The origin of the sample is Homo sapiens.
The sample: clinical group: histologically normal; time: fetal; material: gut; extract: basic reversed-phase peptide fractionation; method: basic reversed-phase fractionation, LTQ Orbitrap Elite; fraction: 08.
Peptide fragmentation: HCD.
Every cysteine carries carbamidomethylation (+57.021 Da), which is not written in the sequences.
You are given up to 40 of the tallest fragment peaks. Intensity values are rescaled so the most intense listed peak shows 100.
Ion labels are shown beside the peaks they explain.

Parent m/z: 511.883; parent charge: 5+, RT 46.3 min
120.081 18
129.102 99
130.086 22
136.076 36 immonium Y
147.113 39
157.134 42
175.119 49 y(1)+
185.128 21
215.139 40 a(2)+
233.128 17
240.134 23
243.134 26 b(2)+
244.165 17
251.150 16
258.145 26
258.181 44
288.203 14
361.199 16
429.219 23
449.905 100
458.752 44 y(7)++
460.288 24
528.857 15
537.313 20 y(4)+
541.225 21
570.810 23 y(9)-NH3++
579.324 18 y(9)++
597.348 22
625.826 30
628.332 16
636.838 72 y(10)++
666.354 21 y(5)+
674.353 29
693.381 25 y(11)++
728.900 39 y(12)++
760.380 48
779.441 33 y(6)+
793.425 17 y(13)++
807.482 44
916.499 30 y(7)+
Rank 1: LEKTEKQLEAIDQLHLEYAKR (confidence 99%)
Formula: C113H187N31O36 | Explained intensity: 39% | Backbone bonds with an ion: 11 of 20 | Protein match: Alpha-actinin-4 (ACTN4, O43707) | Protein positions: 516-536 | Taxon: Homo sapiens | Precursor neutral mass: 2554.379 Da | Order taken from the database: L1-E2, K3-L8, Q13-L14, Y18-K20